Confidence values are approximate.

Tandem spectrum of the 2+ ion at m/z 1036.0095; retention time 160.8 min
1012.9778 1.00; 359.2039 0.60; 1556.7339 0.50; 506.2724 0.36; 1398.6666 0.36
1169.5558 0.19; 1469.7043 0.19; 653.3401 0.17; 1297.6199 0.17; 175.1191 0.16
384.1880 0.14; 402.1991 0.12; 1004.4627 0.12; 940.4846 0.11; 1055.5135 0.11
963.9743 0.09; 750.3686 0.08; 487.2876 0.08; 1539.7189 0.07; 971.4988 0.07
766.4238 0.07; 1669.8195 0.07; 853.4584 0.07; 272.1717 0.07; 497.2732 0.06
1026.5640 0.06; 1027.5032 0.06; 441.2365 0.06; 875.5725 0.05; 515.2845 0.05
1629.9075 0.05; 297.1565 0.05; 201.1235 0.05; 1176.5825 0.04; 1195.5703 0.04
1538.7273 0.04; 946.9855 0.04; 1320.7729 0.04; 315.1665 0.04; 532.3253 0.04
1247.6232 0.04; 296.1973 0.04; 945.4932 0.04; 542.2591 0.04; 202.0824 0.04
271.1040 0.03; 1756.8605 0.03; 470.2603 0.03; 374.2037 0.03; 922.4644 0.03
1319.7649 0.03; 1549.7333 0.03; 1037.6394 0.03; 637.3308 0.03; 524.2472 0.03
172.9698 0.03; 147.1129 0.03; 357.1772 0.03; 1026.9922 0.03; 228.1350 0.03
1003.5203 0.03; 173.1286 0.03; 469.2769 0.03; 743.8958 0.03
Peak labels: 173.1286: a2 | 175.1191: y1 | 201.1235: b2 | 202.0824: internal SN | 297.1565: b3-18 | 315.1665: b3 | 359.2039: y3 | 374.2037: a4 | 384.1880: b4-18 | 402.1991: b4 | 487.2876: a5 | 497.2732: b5-18 | 506.2724: y4 | 515.2845: b5 | 653.3401: y5 | 766.4238: y6 | 853.4584: y7 | 940.4846: y8 | 1027.5032: parent-17^2+ | 1055.5135: y9 | 1169.5558: y10 | 1297.6199: y11 | 1398.6666: y12 | 1469.7043: y13 | 1538.7273: y14-18 | 1539.7189: y14-17 | 1556.7339: y14 | 1669.8195: y15 | 1756.8605: y16
Peptide: LSNSLSATQNDSSLFFPSR - 0.99
Modifications: none
Theoretical neutral mass: 2070.0018 Da
Error: +1.3 ppm
Backbone bonds with an ion: 16 of 18
Protein: RING finger protein unkempt (unk, Q86B79)
Residues: 380-398
Taxon: Drosophila melanogaster
Order taken from the database: L1-S2, P17-S18

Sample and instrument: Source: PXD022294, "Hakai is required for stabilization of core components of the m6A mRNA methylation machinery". The sample was taken from Drosophila melanogaster. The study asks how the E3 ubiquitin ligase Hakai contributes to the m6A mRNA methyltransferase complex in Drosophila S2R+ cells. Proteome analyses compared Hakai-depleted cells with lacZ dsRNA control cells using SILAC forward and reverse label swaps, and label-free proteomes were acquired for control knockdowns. The proteins underwent trypsin digestion. Mass spectrometer: Q Exactive Plus. Fragmentation method: HCD.